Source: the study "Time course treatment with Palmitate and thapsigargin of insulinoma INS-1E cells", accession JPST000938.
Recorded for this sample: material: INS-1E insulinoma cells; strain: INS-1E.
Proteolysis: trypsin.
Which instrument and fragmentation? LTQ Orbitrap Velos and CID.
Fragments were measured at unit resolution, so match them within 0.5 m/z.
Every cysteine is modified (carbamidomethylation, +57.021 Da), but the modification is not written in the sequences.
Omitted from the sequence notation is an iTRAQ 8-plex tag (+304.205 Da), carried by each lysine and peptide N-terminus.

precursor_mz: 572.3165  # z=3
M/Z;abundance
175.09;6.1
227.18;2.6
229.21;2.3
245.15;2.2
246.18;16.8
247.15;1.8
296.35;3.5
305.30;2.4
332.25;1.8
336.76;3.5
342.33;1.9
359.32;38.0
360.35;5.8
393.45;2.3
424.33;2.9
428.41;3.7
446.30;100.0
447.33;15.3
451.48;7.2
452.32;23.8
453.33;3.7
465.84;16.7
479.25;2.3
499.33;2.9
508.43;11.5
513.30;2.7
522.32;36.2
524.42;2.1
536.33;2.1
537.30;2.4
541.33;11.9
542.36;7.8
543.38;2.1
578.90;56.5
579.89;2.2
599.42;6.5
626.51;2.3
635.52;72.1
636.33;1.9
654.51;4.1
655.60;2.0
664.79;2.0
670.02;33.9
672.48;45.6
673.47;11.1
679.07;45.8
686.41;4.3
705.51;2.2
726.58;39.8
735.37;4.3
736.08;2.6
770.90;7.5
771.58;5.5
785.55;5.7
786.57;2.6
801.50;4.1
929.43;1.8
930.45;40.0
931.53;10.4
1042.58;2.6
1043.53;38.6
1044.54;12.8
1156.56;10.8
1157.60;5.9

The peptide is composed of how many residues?
12 amino acid residues.

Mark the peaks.
- 446.30: y4
- 635.52: b8^2+
- 578.90: b7^2+
- 679.07: b9^2+
- 672.48: y6
- 930.45: b5
- 726.58: b10-H2O^2+
- 1043.53: b6
- 359.32: y3
- 522.32: b6^2+
- 670.02: b9-H2O^2+
- 452.32: b1
- 246.18: y2
- 465.84: b5^2+
- 447.33: y4 iso1
- 1044.54: b6 iso1
- 541.33: y5-H2O
- 673.47: y6 iso1
- 1156.56: b7
- 931.53: b5 iso1
- 770.90: b11^2+
- 599.42: b2
- 175.09: y1
- 1157.60: b7 iso1
- 360.35: y3 iso1
- 785.55: y7
- 735.37: b10^2+
- 686.41: b3
- 654.51: y6-H2O
- 801.50: b4
- 453.33: b1 iso1
- 336.76: y6^2+
- 424.33: a1
- 513.30: b6-H2O^2+
- 786.57: y7 iso1
- 393.45: y7^2+
- 229.21: y2-NH3
- 655.60: y6-H2O iso1

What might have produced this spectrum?
M[Oxidation]FSDEILLSLAR (prob. 99%)